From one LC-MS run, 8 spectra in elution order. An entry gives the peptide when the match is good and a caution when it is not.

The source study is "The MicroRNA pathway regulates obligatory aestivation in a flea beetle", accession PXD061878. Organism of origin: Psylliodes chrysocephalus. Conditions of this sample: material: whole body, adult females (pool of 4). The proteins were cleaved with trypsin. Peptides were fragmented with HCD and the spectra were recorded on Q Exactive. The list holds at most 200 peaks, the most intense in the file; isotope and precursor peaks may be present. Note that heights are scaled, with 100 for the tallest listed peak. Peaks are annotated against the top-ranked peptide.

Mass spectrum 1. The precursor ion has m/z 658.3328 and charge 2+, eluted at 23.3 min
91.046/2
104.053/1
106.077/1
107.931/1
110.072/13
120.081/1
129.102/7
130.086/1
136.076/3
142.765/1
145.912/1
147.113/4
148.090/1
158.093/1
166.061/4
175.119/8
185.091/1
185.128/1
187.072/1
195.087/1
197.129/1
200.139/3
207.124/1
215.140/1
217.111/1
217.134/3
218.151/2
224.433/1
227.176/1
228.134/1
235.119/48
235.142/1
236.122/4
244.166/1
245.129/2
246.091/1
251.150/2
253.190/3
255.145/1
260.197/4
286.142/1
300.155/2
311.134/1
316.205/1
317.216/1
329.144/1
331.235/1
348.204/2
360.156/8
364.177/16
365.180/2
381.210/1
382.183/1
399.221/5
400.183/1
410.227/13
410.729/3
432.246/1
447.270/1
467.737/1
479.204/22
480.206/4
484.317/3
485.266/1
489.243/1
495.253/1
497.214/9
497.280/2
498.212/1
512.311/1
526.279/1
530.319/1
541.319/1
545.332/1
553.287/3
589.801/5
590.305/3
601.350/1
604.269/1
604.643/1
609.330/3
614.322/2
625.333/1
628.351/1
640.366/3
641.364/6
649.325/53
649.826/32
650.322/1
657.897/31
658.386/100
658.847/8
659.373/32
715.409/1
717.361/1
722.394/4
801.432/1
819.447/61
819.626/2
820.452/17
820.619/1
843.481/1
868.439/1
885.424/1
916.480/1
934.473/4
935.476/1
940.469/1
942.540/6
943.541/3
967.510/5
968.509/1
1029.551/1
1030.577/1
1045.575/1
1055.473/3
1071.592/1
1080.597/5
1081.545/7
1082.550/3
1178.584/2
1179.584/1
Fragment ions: 175.119 y1 +R, 497.280 y5, 722.394 y8 +PGA, 819.447 y9 +P, 410.227 y9++, 934.473 y10 +D, 467.737 y10++, 1081.545 y11 +F, 1178.584 y12 +P, 589.801 y12++, 235.119 b2 +HP, 382.183 b3 +F, 497.214 b4 +D, 158.093 y1-NH3, 255.145 y2-NH3, 217.111 b2-H2O, 364.177 b3-H2O, 479.204 b4-H2O, 207.124 a2, 649.325 parent-H2O++, 217.134 int. PF-CO, 245.129 int. PF, 360.156 int. PFD, 110.072 imm(H), 120.081 imm(F), 236.122 b2 iso1, 365.180 b3-H2O iso1, 410.729 y9++ iso1, 480.206 b4-H2O iso1, 590.305 y12++ iso1, 649.826 parent-H2O++ iso1, 650.322 parent-H2O++ iso2, 820.452 y9 iso1, 935.476 y10 iso1, 1082.550 y11 iso1, 1179.584 y12 iso1
Possible identities:
1. HPFDPPGAPGAPR: very strong

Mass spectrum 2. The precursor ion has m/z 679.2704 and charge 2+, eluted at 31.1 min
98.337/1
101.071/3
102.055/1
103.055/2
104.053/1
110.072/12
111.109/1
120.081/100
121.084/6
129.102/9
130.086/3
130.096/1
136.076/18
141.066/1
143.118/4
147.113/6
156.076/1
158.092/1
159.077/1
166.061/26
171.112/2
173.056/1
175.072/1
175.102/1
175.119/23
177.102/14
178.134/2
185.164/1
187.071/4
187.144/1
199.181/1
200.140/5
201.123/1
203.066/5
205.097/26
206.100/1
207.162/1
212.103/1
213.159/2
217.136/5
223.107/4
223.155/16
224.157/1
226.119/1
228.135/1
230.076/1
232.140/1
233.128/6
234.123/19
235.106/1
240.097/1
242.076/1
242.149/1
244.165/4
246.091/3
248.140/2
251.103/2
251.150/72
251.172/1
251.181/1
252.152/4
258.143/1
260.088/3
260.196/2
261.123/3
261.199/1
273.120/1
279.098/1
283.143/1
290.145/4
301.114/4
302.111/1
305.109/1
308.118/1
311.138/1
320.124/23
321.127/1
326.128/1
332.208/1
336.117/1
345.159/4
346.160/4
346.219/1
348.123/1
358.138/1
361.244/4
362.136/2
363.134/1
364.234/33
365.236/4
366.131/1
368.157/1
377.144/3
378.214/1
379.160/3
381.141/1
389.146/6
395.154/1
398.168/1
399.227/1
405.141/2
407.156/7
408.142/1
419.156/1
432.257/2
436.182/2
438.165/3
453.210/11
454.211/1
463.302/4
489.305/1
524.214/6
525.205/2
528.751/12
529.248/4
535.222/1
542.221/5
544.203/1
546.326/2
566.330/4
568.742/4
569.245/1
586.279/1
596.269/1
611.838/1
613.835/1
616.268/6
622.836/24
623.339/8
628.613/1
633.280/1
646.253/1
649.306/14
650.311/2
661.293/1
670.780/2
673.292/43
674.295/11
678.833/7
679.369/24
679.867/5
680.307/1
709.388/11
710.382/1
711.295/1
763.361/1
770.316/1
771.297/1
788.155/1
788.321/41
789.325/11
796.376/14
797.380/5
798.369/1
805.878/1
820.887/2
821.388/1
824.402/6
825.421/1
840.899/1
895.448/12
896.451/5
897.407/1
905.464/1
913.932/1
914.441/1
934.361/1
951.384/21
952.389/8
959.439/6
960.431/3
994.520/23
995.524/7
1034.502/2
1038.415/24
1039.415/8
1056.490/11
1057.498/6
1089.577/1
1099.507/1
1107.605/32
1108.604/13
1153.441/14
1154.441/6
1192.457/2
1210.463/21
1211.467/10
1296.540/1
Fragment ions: 175.119 y1 +R, 290.145 y2 +D, 453.210 y3 +Y, 616.268 y4 +Y, 673.292 y5 +G, 788.321 y6 +D, 951.384 y7 +Y, 1038.415 y8 +S, 1153.441 y9 +D, 1210.463 y10 +G, 205.097 b2 +FG, 320.124 b3 +D, 407.156 b4 +S, 158.092 y1-NH3, 273.120 y2-NH3, 436.182 y3-NH3, 770.316 y6-H2O, 771.297 y6-NH3, 934.361 y7-NH3, 1192.457 y10-H2O, 302.111 b3-H2O, 389.146 b4-H2O, 177.102 a2, 379.160 a4, 173.056 int. GD, 175.072 int. DS-CO, 203.066 int. DS, 223.107 int. SY-CO, 242.076 int. GDS-H2O, 251.103 int. SY, 260.088 int. GDS, 279.098 int. YD, 336.117 int. YDG, 366.131 int. DSY, 120.081 imm(F), 136.076 imm(Y), 121.084 imm(F) iso1, 206.100 b2 iso1, 321.127 b3 iso1, 454.211 y3 iso1, 674.295 y5 iso1, 789.325 y6 iso1, 952.389 y7 iso1, 1039.415 y8 iso1, 1154.441 y9 iso1, 1211.467 y10 iso1
Possible identities:
1. FGDSYDGYYDR: very strong
Another precursor seems to contribute: ADNPYFGC(cam)TVGR, 2+, precursor 678.80. Ions: 187.071 b2, 232.140 y2, 301.114 b3, 398.168 b4, 432.257 y4, 649.306 y6, 796.376 y7, 959.439 y8, 1056.490 y9

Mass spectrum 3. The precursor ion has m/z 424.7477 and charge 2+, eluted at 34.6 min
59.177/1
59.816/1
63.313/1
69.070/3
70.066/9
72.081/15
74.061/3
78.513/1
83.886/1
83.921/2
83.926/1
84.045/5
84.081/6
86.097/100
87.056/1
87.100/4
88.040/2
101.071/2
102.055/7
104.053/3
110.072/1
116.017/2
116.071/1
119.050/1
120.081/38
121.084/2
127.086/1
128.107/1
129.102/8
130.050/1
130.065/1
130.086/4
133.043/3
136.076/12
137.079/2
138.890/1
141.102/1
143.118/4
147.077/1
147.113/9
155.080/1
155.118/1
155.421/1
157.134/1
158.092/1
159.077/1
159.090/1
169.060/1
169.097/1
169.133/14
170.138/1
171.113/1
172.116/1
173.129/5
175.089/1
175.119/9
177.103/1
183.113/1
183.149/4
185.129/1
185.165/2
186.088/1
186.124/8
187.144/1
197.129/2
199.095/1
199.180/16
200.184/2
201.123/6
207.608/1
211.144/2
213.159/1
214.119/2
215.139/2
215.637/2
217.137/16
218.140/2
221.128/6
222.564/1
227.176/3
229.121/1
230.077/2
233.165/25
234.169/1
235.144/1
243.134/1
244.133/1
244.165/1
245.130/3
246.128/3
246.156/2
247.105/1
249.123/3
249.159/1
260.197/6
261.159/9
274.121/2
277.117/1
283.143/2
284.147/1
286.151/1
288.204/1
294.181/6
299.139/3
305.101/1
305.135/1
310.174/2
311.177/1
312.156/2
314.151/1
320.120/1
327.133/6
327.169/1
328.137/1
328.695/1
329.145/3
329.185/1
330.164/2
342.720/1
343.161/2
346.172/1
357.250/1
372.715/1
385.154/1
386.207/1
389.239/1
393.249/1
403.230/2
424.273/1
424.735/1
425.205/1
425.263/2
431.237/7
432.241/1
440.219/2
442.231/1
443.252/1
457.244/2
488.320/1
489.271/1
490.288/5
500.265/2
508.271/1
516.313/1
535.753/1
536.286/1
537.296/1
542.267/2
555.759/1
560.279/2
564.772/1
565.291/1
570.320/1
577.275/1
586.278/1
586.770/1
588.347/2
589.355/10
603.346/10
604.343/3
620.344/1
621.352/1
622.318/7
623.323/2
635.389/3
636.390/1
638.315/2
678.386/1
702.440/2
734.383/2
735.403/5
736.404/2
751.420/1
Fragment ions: 147.113 y1 +K, 294.181 y2 +F, 393.249 y3 +V, 508.271 y4 +D, 622.318 y5 +N, 735.403 y6 +L, 227.176 b2 +IL, 129.102 y1-H2O, 130.086 y1-NH3, 246.128 y4-NH3++, 199.180 a2, 230.077 int. ND, 329.145 int. NDV, 343.161 int. LND, 442.231 int. LNDV, 72.081 imm(V), 84.081 imm(K-NH3), 86.097 imm(L/I), 87.056 imm(N), 88.040 imm(D), 120.081 imm(F), 87.100 imm(L/I) iso1, 121.084 imm(F) iso1, 200.184 a2 iso1, 623.323 y5 iso1, 736.404 y6 iso1
Possible identities:
1. ILNDVFK: moderate

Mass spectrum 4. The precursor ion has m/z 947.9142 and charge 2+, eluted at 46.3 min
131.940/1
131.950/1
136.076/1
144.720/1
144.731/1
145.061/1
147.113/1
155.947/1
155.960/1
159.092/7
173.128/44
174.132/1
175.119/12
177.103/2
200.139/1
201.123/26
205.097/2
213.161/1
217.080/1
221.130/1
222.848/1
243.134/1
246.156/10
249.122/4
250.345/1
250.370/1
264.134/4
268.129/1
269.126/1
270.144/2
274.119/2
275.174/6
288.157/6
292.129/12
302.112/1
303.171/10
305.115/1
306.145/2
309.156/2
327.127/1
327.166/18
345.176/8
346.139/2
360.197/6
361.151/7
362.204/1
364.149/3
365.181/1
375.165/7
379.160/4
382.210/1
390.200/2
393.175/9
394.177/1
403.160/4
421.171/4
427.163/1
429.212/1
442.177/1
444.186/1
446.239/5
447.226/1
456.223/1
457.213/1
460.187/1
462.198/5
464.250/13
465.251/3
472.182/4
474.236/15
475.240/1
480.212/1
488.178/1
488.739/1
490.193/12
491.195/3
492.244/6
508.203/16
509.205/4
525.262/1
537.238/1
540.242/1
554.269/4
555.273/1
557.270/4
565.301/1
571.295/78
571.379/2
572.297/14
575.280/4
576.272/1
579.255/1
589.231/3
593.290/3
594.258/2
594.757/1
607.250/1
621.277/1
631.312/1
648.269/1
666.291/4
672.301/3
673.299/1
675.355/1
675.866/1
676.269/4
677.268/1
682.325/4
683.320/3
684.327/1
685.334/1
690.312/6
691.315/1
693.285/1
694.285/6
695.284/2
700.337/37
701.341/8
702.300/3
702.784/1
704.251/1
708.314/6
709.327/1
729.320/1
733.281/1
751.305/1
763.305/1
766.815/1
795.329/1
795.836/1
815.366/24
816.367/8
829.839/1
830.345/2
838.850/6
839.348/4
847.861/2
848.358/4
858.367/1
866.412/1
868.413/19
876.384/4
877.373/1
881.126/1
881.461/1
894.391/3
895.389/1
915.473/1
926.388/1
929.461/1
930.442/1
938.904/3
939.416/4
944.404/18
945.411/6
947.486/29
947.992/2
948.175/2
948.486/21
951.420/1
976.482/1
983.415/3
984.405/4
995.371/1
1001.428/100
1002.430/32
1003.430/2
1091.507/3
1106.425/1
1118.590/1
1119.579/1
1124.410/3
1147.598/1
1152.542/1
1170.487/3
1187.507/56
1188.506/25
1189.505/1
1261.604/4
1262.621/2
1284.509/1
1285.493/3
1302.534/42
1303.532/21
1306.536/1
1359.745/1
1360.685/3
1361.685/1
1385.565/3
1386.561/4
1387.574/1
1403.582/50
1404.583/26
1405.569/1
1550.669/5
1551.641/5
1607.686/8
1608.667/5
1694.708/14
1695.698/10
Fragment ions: 175.119 y1 +R, 246.156 y2 +A, 360.197 y3 +N, 474.236 y4 +N, 571.295 y5 +P, 700.337 y6 +E, 815.366 y7 +D, 944.404 y8 +E, 1001.428 y9 +G, 1187.507 y10 +W, 594.258 y10++, 1302.534 y11 +D, 1403.582 y12 +T, 702.300 y12++, 1550.669 y13 +F, 1607.686 y14 +G, 1694.708 y15 +S, 847.861 y15++, 201.123 b2 +SI, 288.157 b3 +S, 345.176 b4 +G, 492.244 b5 +F, 593.290 b6 +T, 708.314 b7 +D, 894.391 b8 +W, 951.420 b9 +G, 457.213 y4-NH3, 554.269 y5-NH3, 682.325 y6-H2O, 926.388 y8-H2O, 983.415 y9-H2O, 984.405 y9-NH3, 1170.487 y10-NH3, 1284.509 y11-H2O, 1285.493 y11-NH3, 1385.565 y12-H2O, 1386.561 y12-NH3, 693.285 y12-H2O++, 766.815 y13-H2O++, 795.329 y14-H2O++, 795.836 y14-NH3++, 838.850 y15-H2O++, 270.144 b3-H2O, 327.166 b4-H2O, 575.280 b6-H2O, 690.312 b7-H2O, 876.384 b8-H2O, 1306.536 b12-H2O, 173.128 a2, 464.250 a5, 565.301 a6, 938.904 parent-H2O++, 145.061 int. SG, 177.103 int. GF-CO, 205.097 int. GF, 217.080 int. TD, 221.130 int. FT-CO, 249.122 int. FT, 274.119 int. DW-CO, 292.129 int. SGF, 302.112 int. DW, 306.145 int. GFT, 346.139 int. FTD-H2O, 364.149 int. FTD, 393.175 int. SGFT, 403.160 int. TDW, 421.171 int. GFTD, 488.178 int. DWGE, 159.092 imm(W), 174.132 a2 iso1, 394.177 int. SGFT iso1, 465.251 a5 iso1, 475.240 y4 iso1, 555.273 y5-NH3 iso1, 572.297 y5 iso1, 594.757 y10++ iso1, 691.315 b7-H2O iso1, 701.341 y6 iso1, 816.367 y7 iso1, 839.348 y15-H2O++ iso1, 895.389 b8 iso1, 945.411 y8 iso1, 1002.430 y9 iso1, 1003.430 y9 iso2, 1188.506 y10 iso1, 1189.505 y10 iso2, 1303.532 y11 iso1, 1387.574 y12-NH3 iso1, 1404.583 y12 iso1, 1695.698 y15 iso1
Possible identities:
1. SISGFTDWGEDEPNNAR: very strong

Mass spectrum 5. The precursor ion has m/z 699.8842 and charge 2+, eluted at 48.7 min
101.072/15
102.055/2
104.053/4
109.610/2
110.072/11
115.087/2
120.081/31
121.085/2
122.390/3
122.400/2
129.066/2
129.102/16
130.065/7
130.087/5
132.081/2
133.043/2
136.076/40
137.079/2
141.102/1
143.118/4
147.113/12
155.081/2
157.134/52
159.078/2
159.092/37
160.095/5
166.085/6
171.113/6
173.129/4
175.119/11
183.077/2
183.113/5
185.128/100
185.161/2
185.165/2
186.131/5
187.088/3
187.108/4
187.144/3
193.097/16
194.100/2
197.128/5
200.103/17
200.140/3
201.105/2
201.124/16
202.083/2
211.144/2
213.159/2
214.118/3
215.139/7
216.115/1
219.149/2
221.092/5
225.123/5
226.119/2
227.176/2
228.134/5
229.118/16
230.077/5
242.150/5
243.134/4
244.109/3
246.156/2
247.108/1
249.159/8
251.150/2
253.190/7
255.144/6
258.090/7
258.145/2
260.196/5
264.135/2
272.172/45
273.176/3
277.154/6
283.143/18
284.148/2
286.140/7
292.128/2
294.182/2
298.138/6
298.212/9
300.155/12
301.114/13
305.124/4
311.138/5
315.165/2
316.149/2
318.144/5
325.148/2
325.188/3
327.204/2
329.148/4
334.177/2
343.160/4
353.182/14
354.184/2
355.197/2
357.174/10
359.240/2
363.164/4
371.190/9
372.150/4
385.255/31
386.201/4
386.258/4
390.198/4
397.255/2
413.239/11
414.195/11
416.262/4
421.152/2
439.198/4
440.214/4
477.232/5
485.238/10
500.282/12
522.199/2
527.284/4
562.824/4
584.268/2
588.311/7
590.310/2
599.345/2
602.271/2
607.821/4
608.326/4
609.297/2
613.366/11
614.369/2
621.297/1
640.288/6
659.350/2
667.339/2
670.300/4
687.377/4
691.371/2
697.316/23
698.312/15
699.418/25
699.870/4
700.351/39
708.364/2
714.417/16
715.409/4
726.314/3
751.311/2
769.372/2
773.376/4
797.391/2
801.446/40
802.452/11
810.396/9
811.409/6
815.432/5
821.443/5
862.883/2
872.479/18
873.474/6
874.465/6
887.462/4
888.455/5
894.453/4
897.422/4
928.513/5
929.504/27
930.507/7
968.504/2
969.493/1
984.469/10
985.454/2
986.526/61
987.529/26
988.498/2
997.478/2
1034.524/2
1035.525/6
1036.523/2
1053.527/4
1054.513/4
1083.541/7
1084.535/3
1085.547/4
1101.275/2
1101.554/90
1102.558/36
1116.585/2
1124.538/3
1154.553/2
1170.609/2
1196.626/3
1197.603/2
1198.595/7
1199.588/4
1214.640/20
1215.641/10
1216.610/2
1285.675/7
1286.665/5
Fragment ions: 175.119 y1 +R, 272.172 y2 +P, 385.255 y3 +I, 500.282 y4 +D, 613.366 y5 +L, 714.417 y6 +T, 801.446 y7 +S, 872.479 y8 +A, 929.504 y9 +G, 986.526 y10 +G, 1101.554 y11 +D, 1214.640 y12 +I, 607.821 y12++, 1285.675 y13 +A, 185.128 b2 +IA, 298.212 b3 +I, 413.239 b4 +D, 527.284 b6 +GG, 255.144 y2-NH3, 969.493 y10-NH3, 1083.541 y11-H2O, 1196.626 y12-H2O, 1197.603 y12-NH3, 667.339 b8-H2O, 157.134 a2, 691.371 parent-NH3++, 101.072 int. GA-CO, 129.066 int. GA, 159.078 int. AS, 187.144 int. TL-CO, 197.128 int. TL-H2O, 201.124 int. ID-CO, 211.144 int. IP, 215.139 int. TL, 229.118 int. ID, 230.077 int. DGG, 286.140 int. IDG, 300.155 int. AID, 301.114 int. DGGA, 343.160 int. IDGG, 357.174 int. AIDG, 186.131 b2 iso1, 273.176 y2 iso1, 386.258 y3 iso1, 608.326 y12++ iso1, 614.369 y5 iso1, 802.452 y7 iso1, 930.507 y9 iso1, 987.529 y10 iso1, 1084.535 y11-H2O iso1, 1085.547 y11-H2O iso2, 1102.558 y11 iso1, 1215.641 y12 iso1
Possible identities:
1. IAIDGGASTLDIPR: very strong

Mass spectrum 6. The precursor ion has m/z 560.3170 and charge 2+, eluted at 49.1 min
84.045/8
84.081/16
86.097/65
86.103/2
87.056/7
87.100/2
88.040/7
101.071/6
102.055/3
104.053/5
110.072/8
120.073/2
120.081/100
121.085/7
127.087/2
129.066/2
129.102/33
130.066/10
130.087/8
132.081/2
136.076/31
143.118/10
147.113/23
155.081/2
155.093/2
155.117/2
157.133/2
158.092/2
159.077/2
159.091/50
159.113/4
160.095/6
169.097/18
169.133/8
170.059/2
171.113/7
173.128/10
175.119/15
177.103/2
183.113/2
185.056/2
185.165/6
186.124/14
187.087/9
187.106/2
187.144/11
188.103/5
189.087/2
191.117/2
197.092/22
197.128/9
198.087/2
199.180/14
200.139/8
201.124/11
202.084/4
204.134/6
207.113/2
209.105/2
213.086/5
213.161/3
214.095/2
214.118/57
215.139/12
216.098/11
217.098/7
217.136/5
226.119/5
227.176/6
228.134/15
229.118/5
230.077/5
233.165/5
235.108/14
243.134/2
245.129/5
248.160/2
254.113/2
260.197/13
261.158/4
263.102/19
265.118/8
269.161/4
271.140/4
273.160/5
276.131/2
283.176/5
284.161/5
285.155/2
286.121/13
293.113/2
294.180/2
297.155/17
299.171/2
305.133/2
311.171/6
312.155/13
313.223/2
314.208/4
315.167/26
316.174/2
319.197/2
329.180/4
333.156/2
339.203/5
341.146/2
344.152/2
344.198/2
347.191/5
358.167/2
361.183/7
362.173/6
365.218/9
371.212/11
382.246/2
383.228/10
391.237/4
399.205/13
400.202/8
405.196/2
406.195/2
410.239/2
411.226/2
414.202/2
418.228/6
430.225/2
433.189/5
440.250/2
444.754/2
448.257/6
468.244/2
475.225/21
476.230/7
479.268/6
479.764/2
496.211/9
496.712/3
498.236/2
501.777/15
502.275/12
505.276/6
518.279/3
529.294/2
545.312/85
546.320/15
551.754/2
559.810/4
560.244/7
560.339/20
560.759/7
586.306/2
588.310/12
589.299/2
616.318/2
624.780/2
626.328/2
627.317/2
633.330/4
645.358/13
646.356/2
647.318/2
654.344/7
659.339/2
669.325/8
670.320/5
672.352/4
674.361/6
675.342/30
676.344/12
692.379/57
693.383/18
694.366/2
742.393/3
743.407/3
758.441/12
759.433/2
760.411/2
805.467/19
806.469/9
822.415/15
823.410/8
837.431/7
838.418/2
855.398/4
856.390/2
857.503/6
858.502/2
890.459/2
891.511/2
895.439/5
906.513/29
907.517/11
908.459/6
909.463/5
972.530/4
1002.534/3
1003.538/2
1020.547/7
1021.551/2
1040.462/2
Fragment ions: 147.113 y1 +K, 260.197 y2 +I, 391.237 y3 +M, 448.257 y4 +G, 545.312 y5 +P, 273.160 y5++, 692.379 y6 +F, 805.467 y7 +L, 906.513 y8 +T, 1020.547 y9 +N, 214.118 b2 +VN, 315.167 b3 +T, 129.102 y1-H2O, 130.087 y1-NH3, 444.754 y8-H2O++, 501.777 y9-H2O++, 197.092 b2-NH3, 297.155 b3-H2O, 410.239 b4-H2O, 411.226 b4-NH3, 186.124 a2, 127.087 int. PG-CO, 155.081 int. PG, 187.144 int. TL-CO, 188.103 int. NT-CO, 197.128 int. TL-H2O, 198.087 int. NT-H2O, 215.139 int. TL, 216.098 int. NT, 233.165 int. LF-CO, 245.129 int. FP, 261.158 int. LF, 286.121 int. PGM, 311.171 int. NTL-H2O, 329.180 int. NTL, 399.205 int. PGMI, 433.189 int. FPGM, 84.081 imm(K-NH3), 86.097 imm(L/I), 87.056 imm(N), 104.053 imm(M), 120.081 imm(F), 87.100 imm(L/I) iso1, 121.085 imm(F) iso1, 316.174 b3 iso1, 502.275 y9-H2O++ iso1, 693.383 y6 iso1, 806.469 y7 iso1, 907.517 y8 iso1, 1021.551 y9 iso1
Possible identities:
1. VNTLFPGMIK: very strong

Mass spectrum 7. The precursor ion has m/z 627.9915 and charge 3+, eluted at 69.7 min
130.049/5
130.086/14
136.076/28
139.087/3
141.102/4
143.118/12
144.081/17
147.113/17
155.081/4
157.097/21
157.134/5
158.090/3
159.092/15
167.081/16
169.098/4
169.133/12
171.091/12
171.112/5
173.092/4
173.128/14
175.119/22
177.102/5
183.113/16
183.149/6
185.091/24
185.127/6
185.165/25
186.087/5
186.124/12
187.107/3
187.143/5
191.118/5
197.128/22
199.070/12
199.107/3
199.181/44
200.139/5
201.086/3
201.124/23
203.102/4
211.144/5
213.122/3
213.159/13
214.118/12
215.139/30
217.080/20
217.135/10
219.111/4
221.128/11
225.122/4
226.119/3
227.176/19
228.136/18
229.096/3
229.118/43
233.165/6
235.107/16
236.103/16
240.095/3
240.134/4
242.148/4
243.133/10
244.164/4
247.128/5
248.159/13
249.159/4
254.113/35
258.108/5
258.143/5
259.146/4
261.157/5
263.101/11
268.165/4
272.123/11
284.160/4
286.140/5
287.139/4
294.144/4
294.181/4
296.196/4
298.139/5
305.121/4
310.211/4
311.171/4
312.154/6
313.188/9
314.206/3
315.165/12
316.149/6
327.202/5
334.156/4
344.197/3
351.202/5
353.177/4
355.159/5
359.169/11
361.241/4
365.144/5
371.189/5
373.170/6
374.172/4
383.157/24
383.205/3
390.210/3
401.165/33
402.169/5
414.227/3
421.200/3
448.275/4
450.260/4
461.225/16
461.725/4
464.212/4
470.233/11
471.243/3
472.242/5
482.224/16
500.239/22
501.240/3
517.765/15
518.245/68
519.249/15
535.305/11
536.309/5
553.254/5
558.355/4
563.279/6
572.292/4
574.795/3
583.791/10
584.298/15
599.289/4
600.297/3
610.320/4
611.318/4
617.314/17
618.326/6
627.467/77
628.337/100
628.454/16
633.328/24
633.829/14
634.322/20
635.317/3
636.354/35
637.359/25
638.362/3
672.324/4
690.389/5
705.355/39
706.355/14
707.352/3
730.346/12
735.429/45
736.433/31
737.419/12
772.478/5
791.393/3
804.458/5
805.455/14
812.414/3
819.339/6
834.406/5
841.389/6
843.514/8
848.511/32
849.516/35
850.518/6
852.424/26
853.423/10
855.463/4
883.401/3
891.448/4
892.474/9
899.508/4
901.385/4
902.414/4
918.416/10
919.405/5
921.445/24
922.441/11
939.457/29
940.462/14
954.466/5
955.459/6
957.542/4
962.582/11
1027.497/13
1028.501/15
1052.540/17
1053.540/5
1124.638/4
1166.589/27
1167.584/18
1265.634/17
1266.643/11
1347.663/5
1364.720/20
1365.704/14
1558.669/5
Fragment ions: 247.128 y2 +EV, 334.156 y3 +S, 518.245 y5 +PS, 617.314 y6 +V, 186.124 b2 +KG, 315.165 b3 +E, 563.279 b5 +TF, 634.322 b6 +A, 705.355 b7 +A, 353.177 b7++, 852.424 b8 +F, 939.457 b9 +S, 470.233 b9++, 1052.540 b10 +L, 1166.589 b11 +N, 583.791 b11++, 633.328 b12++ +V, 1364.720 b13 +V, 229.118 y2-H2O, 316.149 y3-H2O, 500.239 y5-H2O, 812.414 y8-H2O, 169.098 b2-NH3, 298.139 b3-NH3, 834.406 b8-H2O, 921.445 b9-H2O, 461.225 b9-H2O++, 517.765 b10-H2O++, 574.795 b11-H2O++, 254.113 int. PSS-H2O, 272.123 int. PSS, 284.160 int. VPS, 296.196 int. VVP, 313.188 int. NVV, 327.202 int. LNV, 371.189 int. VPSS, 401.165 int. PSSE, 402.169 int. PSSE iso1, 461.725 b9-H2O++ iso1, 501.240 y5-H2O iso1, 519.249 y5 iso1, 633.829 b12++ iso1, 706.355 b7 iso1, 853.423 b8 iso1, 922.441 b9-H2O iso1, 940.462 b9 iso1, 1053.540 b10 iso1, 1167.584 b11 iso1
Possible identities:
1. KGETFAAFSLNVVPSSEV: very strong

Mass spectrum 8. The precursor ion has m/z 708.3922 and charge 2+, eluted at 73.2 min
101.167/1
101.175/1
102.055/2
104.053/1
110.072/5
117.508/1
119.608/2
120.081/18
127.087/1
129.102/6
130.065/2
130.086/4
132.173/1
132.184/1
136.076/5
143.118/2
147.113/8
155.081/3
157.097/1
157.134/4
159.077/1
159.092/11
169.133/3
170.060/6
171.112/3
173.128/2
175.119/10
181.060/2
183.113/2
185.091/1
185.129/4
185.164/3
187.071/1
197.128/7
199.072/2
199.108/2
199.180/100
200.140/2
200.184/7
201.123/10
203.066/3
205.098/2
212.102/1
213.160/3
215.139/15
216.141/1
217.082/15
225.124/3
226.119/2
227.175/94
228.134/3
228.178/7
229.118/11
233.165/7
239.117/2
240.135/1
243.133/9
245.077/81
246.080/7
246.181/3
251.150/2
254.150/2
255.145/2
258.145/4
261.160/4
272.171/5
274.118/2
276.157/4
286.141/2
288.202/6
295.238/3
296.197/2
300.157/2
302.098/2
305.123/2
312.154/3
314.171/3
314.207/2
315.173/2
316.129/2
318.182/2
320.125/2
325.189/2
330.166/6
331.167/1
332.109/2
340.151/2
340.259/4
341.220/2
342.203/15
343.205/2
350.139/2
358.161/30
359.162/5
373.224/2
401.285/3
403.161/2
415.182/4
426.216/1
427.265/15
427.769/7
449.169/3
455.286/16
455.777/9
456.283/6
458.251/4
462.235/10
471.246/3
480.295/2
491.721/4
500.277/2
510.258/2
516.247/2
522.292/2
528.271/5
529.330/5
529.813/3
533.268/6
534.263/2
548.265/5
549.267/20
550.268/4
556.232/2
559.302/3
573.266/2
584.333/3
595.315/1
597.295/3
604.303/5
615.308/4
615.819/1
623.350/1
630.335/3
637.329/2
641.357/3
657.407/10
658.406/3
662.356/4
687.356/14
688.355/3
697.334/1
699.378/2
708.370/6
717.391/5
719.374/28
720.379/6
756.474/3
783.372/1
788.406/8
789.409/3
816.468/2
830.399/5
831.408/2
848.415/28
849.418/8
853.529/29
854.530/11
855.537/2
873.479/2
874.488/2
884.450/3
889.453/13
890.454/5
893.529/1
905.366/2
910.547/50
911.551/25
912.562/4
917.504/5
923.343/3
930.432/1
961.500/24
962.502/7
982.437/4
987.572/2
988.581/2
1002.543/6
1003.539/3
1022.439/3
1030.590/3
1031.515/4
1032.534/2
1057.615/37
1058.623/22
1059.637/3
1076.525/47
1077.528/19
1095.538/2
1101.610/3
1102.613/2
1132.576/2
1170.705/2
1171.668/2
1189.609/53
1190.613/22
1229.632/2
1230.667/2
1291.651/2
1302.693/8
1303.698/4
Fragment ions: 147.113 y1 +K, 276.157 y2 +E, 462.235 y3 +W, 549.267 y4 +S, 662.356 y5 +L, 719.374 y6 +G, 848.415 y7 +E, 961.500 y8 +I, 1076.525 y9 +D, 1189.609 y10 +I, 1302.693 y11 +L, 227.175 b2 +IL, 340.259 b3 +I, 455.286 b4 +D, 129.102 y1-H2O, 130.086 y1-NH3, 258.145 y2-H2O, 830.399 y7-H2O, 199.180 a2, 143.118 int. GL-CO, 159.077 int. EG-CO, 171.112 int. GL, 173.128 int. LS-CO, 183.113 int. LS-H2O, 187.071 int. EG, 201.123 int. LS, 215.139 int. IE-CO, 225.124 int. IE-H2O, 229.118 int. ID, 243.133 int. IE, 274.118 int. SW, 300.157 int. IEG, 316.129 int. WE, 340.151 int. DIE-H2O, 342.203 int. LID, 358.161 int. DIE, 403.161 int. SWE, 415.182 int. DIEG, 471.246 int. IDIE, 516.247 int. LSWE, 102.055 imm(E), 159.092 imm(W), 200.184 a2 iso1, 216.141 int. IE-CO iso1, 228.178 b2 iso1, 343.205 int. LID iso1, 359.162 int. DIE iso1, 550.268 y4 iso1, 720.379 y6 iso1, 831.408 y7-H2O iso1, 849.418 y7 iso1, 962.502 y8 iso1, 1077.528 y9 iso1, 1190.613 y10 iso1, 1303.698 y11 iso1
Possible identities:
1. ILIDIEGLSWEK: very strong